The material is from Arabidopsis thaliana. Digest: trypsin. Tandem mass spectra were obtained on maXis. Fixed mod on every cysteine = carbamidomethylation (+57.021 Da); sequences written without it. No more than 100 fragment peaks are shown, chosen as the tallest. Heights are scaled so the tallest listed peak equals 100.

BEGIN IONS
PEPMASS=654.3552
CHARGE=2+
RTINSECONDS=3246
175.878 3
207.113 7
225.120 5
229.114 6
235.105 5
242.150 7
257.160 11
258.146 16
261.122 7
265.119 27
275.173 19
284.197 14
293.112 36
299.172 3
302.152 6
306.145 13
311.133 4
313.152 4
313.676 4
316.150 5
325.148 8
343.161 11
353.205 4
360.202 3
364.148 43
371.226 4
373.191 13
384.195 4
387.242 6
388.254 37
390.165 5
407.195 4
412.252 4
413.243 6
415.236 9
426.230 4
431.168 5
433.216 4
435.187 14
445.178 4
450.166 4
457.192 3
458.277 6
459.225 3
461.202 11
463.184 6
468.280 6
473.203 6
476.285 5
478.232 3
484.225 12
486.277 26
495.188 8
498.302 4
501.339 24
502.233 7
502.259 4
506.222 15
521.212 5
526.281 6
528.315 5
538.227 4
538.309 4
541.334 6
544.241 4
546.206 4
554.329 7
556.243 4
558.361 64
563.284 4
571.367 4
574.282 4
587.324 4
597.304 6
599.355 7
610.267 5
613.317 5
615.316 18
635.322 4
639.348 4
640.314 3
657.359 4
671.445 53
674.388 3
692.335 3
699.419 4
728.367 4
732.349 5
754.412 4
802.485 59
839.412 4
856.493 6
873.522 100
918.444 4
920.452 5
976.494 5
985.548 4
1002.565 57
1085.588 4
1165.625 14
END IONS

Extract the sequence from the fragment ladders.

Converting the precursor at m/z 654.3552 (2+) to neutral mass gives 1306.696 Da.

Beginning at water plus a proton (19.018), read the y ions from the C-terminus:
y2 275.173: +256.155 = a gap consistent with K + Q
y3 388.254: +113.081 = L/I
y4 501.339: +113.085 = L/I
y5 558.361: +57.022 = G
y6 671.445: +113.084 = L/I
y7 802.485: +131.040 = M
y8 873.522: +71.037 = A
y9 1002.565: +129.043 = E
y10 1165.625: +163.060 = Y
Subtract the last y ion from the whole peptide (MH+): 142.08 = perhaps A + A

b ions, from the N-terminus, starting at a proton (1.007):
b 306.145: +305.138 = a gap that this step does not resolve
b 435.187: +129.042 = E
b 506.222: +71.035 = A
b 920.452: +414.230 = a gap that this step does not resolve
Whole peptide (MH+, less water) minus the last b ion: 369.24 = a gap that this step does not resolve

These singly charged ions give only part of the sequence: [gap 142.08]YEAMLGLL[gap 256.155]. L = Leu or Ile.

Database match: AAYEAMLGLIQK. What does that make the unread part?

The gap of 142.08 is AA, calculated 142.074.
The gap of 256.155 is QK, calculated 256.154.
The peptide's calculated mass is 1306.696 Da.

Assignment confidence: 99%
What each peak is: internal IQ at 242.15, y2-H2O at 257.16, y2-NH3 at 258.15, internal YE-CO at 265.12, y2 at 275.17, internal LGL at 284.20, internal YE at 293.11, internal MLG at 302.15, b3 at 306.15, internal AYE at 364.15, y3-NH3 at 371.23, internal AMLG at 373.19, y3 at 388.25, a4 at 407.20, internal MLGL at 415.24, b4 at 435.19, a5 at 478.23, internal YEAM at 495.19, y4 at 501.34, b5 at 506.22, y5-NH3 at 541.33, y5 at 558.36, y6 at 671.45, y7 at 802.49, y8-NH3 at 856.49, y8 at 873.52, b9 at 920.45, y9 at 1002.57, y10 at 1165.63